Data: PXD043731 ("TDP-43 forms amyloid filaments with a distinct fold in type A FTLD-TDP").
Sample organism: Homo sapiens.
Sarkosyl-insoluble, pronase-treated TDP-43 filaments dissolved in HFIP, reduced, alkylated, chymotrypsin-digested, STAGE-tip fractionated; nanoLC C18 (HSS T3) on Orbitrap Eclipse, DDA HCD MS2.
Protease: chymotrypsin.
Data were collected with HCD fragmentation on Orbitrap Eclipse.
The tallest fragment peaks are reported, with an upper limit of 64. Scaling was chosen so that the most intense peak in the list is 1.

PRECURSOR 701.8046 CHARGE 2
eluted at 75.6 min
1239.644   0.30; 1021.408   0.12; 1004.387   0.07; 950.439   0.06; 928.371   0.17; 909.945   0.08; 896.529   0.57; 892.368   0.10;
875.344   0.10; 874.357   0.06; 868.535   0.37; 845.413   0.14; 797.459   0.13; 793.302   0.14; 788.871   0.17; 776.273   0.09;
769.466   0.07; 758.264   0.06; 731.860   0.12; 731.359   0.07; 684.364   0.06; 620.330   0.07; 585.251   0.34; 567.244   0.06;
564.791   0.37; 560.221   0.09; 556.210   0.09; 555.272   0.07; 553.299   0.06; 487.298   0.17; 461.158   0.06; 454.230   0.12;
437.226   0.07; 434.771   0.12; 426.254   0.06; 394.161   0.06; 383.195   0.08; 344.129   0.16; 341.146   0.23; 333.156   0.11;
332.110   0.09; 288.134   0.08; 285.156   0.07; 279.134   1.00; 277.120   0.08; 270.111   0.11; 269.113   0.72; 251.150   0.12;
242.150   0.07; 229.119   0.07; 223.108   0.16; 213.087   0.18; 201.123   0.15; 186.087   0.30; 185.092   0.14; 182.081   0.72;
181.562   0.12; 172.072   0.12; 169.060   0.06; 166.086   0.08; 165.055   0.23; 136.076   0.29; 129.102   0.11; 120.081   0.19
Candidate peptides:
#1 ANFESDEVELSY 0.99
Modifications: none; Calculated monoisotopic mass: 1401.5936 Da; Explained intensity: 29%; Bond coverage: 7 of 11; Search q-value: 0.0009; Protein match: Heterogeneous nuclear ribonucleoprotein U (HNRNPU, Q00839); Location: 410-421; Protein's organism: Homo sapiens; Observed mass: 1401.595 Da
Fragment assignments: [(182.081, "y1 +Y"), (269.113, "y2 +S"), (186.087, "b2 +AN"), (333.156, "b3 +F"), (793.302, "b7"), (892.368, "b8 +V"), (1021.408, "b9 +E"), (169.060, "b2-NH3"), (776.273, "b7-NH3"), (874.357, "b8-H2O"), (875.344, "b8-NH3"), (1004.387, "b9-NH3"), (332.110, "internal ESD"), (120.081, "F immonium"), (136.076, "Y immonium")]